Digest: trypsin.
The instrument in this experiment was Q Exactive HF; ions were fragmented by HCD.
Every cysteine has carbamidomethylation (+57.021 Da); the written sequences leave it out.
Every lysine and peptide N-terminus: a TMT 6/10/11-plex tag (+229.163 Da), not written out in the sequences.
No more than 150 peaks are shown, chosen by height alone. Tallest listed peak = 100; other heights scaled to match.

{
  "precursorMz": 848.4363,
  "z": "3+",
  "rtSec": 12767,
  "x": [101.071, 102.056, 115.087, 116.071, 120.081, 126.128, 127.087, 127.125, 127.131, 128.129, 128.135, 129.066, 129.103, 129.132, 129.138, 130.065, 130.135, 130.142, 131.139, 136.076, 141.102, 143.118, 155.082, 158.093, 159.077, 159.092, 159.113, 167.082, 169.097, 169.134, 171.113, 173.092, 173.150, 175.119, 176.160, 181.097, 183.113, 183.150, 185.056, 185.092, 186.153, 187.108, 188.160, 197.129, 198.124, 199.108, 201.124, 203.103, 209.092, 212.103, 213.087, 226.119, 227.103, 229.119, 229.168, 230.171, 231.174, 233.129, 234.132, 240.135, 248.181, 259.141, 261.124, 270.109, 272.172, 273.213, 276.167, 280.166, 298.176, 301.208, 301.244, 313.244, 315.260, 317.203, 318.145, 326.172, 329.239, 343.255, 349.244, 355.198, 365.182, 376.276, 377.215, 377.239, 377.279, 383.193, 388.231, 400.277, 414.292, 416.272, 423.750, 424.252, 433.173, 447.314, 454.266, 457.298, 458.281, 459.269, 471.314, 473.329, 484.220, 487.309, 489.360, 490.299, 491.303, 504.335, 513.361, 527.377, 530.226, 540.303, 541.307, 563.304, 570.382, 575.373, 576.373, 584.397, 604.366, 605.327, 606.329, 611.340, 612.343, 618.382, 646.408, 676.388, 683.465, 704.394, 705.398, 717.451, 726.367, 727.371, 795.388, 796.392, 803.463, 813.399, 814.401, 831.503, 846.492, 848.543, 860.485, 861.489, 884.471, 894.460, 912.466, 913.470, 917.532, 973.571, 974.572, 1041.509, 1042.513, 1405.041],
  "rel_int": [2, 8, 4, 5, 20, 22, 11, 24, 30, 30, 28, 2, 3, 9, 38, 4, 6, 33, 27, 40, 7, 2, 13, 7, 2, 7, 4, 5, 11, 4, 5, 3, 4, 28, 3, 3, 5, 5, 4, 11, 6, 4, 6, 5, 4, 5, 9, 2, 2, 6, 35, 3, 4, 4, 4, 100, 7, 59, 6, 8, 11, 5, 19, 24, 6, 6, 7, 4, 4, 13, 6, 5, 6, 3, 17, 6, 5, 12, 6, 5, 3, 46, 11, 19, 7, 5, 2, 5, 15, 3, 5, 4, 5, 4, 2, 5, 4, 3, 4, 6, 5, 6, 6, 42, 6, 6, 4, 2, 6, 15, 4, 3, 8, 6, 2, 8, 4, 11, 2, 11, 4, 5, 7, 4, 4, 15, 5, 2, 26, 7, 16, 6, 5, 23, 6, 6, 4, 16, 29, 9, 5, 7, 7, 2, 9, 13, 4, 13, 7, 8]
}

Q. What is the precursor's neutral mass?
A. With 1.00728 as the proton mass, (m/z − 1.00728) × 3 = 2542.287 Da.

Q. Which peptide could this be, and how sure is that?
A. {"FYADSVEPYGPDLGVVDITTR": 0.99}

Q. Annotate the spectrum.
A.
- 102.056: immonium E
- 120.081: immonium F
- 126.128: reporter
- 127.125: reporter
- 127.131: reporter
- 128.129: reporter
- 128.135: reporter
- 129.132: reporter
- 129.138: reporter
- 130.135: reporter
- 130.142: reporter
- 131.139: reporter
- 136.076: immonium Y
- 158.093: y1-NH3
- 175.119: y1
- 230.171: intact tag
- 231.174: intact tag iso1
- 259.141: y2-NH3
- 270.109: int(GPD)
- 276.167: y2
- 318.145: int(PYG)
- 326.172: int(VEP)
- 349.244: a1
- 377.215: y3
- 377.239: b1
- 383.193: int(GPDL)
- 433.173: int(YGPD)
- 490.299: y4
- 491.303: y4 iso1
- 530.226: int(PYGPD)
- 540.303: b2
- 541.307: b2 iso1
- 605.327: y5
- 606.329: y5 iso1
- 611.340: b3
- 612.343: b3 iso1
- 704.394: y6
- 705.398: y6 iso1
- 726.367: b4
- 727.371: b4 iso1
- 795.388: b5-H2O
- 796.392: b5-H2O iso1
- 803.463: y7
- 813.399: b5
- 814.401: b5 iso1
- 860.485: y8
- 861.489: y8 iso1
- 884.471: a6
- 894.460: b6-H2O
- 912.466: b6
- 913.470: b6 iso1
- 973.571: y9
- 974.572: y9 iso1
- 1041.509: b7
- 1042.513: b7 iso1

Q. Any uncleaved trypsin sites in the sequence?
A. The peptide contains none.

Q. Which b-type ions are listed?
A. b1, b2, b3, b4, b5, b6 and b7.